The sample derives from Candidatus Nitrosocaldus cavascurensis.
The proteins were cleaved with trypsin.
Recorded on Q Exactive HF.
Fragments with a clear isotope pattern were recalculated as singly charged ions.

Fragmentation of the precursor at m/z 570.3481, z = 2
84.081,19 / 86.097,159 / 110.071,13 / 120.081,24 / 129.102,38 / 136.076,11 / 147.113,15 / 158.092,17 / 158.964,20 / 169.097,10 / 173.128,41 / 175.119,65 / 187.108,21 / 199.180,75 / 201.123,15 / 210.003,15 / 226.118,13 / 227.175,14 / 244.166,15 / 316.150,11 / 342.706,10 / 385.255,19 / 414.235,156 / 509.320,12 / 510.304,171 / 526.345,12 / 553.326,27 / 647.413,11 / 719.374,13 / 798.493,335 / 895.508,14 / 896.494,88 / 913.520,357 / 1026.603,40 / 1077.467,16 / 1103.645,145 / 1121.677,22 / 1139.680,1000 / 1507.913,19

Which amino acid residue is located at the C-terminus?
R, that is, arginine.

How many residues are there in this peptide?
Residues: 10.

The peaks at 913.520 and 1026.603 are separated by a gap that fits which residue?
Subtraction gives 113.083, which matches the residue mass of leucine or isoleucine (L/I) (113.084).

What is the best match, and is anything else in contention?
IIN[+0.9840]GSIRPIR
Reliability: secure
Competing matches: none in contention

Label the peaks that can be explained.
{"imm(L/I)": 86.097, "y1-NH3": 158.092, "y1": 175.119, "a2": 199.180, "b2": 227.175, "y3": 385.255, "y7": 798.493, "y8-H2O": 895.508, "y8-NH3": 896.494, "y8": 913.520, "y9": 1026.603, "parent": 1139.680}